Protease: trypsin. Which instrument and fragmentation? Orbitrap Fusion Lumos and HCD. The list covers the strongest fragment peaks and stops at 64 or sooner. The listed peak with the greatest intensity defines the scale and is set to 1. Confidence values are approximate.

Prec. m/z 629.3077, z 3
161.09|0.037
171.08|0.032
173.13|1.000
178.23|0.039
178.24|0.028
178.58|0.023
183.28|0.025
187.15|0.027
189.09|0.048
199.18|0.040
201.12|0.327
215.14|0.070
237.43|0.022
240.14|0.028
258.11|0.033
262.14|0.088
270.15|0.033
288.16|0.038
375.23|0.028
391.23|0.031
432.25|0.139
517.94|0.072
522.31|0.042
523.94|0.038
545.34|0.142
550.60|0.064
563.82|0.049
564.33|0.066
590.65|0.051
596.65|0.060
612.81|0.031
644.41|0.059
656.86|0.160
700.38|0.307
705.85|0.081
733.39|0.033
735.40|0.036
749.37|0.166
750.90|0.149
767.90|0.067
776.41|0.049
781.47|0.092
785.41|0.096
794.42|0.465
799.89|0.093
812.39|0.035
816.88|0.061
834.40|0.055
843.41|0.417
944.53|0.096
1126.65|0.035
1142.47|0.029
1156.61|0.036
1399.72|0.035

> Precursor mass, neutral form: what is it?
Using (m/z − 1.00728) × 3, the mass is 1884.901 Da.

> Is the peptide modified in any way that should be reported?
Yes, modified as follows: phosphorylation on S8.

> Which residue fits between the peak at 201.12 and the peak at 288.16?
Between the peaks lies a gap of 87.04, matching serine (S), for which the residue mass is 87.03.

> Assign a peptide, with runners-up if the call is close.
SLSTSGES[Phospho]LYHVLGLDK [99%]

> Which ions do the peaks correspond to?
262.14	y2
375.23	y3
432.25	y4
545.34	y5
644.41	y6
781.47	y7
391.23	y7²⁺
944.53	y8
612.81	y10²⁺
705.85	y12²⁺
749.37	y13²⁺
799.89	y14²⁺
843.41	y15²⁺
201.12	b2
288.16	b3
1126.65	y10-H3PO4
563.82	y10-H3PO4²⁺
656.86	y12-H3PO4²⁺
1399.72	y13-H3PO4
700.38	y13-H3PO4²⁺
750.90	y14-H3PO4²⁺
794.42	y15-H3PO4²⁺
834.40	y15-H2O²⁺
270.15	b3-H2O
173.13	a2
596.65	p-H3PO4³⁺
161.09	internal ST-CO
171.08	internal ST-H2O
189.09	internal ST
564.33	y10-H3PO4²⁺+i

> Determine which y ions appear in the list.
y2, y3, y4, y5, y6, y7, y8, y10, y12, y13, y14 and y15.